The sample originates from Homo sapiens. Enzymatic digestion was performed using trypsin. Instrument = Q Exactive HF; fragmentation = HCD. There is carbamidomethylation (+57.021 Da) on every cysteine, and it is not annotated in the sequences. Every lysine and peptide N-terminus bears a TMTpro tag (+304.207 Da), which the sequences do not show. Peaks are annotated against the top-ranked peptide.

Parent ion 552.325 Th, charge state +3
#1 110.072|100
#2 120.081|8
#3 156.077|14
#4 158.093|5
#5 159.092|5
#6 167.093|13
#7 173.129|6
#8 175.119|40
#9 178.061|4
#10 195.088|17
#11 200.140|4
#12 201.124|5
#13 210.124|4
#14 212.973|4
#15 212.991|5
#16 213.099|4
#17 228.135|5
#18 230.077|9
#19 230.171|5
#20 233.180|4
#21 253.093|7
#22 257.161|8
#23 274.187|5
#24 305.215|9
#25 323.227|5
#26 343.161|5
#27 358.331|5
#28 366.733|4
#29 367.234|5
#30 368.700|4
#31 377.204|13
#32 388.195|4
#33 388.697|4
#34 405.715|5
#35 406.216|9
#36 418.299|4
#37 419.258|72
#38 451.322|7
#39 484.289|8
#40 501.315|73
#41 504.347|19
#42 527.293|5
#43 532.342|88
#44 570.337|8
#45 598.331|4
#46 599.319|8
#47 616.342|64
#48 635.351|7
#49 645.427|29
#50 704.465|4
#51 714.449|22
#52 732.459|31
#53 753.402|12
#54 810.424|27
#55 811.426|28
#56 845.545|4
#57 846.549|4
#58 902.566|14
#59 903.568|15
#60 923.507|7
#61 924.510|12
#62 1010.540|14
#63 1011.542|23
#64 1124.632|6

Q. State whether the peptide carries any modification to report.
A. Yes. Present: deamidation on N8.

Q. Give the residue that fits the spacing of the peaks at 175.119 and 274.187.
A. For a gap of 99.068, the match is valine (V), with residue mass 99.068.

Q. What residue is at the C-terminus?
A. It is arginine (R).

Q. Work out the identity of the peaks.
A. 175.119 y1, 274.187 y2, 501.315 y4, 616.342 y5, 753.402 y6, 377.204 y6²⁺, 810.424 y7, 405.715 y7²⁺, 923.507 y8, 1010.540 y9, 419.258 b1, 532.342 b2, 645.427 b3, 732.459 b4, 845.545 b5, 902.566 b6, 158.093 y1-NH3, 257.161 y2-NH3, 484.289 y4-NH3, 599.319 y5-NH3, 714.449 b4-H2O, 504.347 a2, 704.465 a4, 167.093 internal GH-CO, 173.129 internal LS-CO, 195.088 internal GH, 200.140 internal NI-CO, 201.124 internal LS, 228.135 internal NI, 230.077 internal N[Deamidated]N, 253.093 internal HN[Deamidated], 343.161 internal N[Deamidated]NI, 110.072 Imm-H, 305.215 cleaved tag, 811.426 y7 13C, 903.568 b6 13C

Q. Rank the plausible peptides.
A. NLLSLGHN[Deamidated]NIVR
Confidence: confident
Other contenders: none found

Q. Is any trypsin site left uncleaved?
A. Missed sites: 0.

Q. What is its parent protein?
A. Cleavage stimulation factor subunit 1 (CSTF1, Q05048), residues 390 to 401.

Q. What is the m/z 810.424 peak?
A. That's y7 at m/z 810.424, in other words the last 7 residues (GHNNIVR), charge 1+.

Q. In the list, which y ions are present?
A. y1, y2, y4, y5, y6, y7, y8 and y9.